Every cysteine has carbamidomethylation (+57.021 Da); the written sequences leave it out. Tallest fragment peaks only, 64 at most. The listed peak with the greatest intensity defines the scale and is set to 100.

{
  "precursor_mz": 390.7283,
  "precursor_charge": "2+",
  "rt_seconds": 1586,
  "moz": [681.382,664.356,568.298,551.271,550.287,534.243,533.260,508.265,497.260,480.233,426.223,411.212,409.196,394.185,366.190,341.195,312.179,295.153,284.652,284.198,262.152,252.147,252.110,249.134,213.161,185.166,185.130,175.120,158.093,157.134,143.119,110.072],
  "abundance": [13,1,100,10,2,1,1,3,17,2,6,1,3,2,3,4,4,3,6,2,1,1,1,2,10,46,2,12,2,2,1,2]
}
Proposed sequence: VIAANHR
Confidence: 99%
Runners-up: none
PTMs: none | Calculated monoisotopic mass: 779.4402 Da | Error: +2.3 ppm | Organism: Rhizobium etli | Neutral mass: 779.442 Da
What each peak is: 175.120 is y1 +R; 312.179 is y2 +H; 426.223 is y3 +N; 497.260 is y4 +A; 249.134 is y4(2+); 568.298 is y5 +A; 284.652 is y5(2+); 681.382 is y6 +I; 341.195 is y6(2+); 213.161 is b2 +VI; 284.198 is b3 +A; 158.093 is y1-NH3; 295.153 is y2-NH3; 409.196 is y3-NH3; 480.233 is y4-NH3; 551.271 is y5-NH3; 664.356 is y6-NH3; 185.166 is a2; 157.134 is int IA-CO; 185.130 is int IA; 252.110 is int NH; 394.185 is int AANH; 110.072 is imm(H)

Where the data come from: Organism(s): Rhizobium etli CFN 42. Sample conditions: strain: CFN42; material: free-living cells; setting: free-living culture; time: 6 h growth; medium: minimal medium with ammonium chloride and succinate. Protease for the digest: trypsin. The measurements used LTQ as the mass spectrometer and HCD for fragmentation.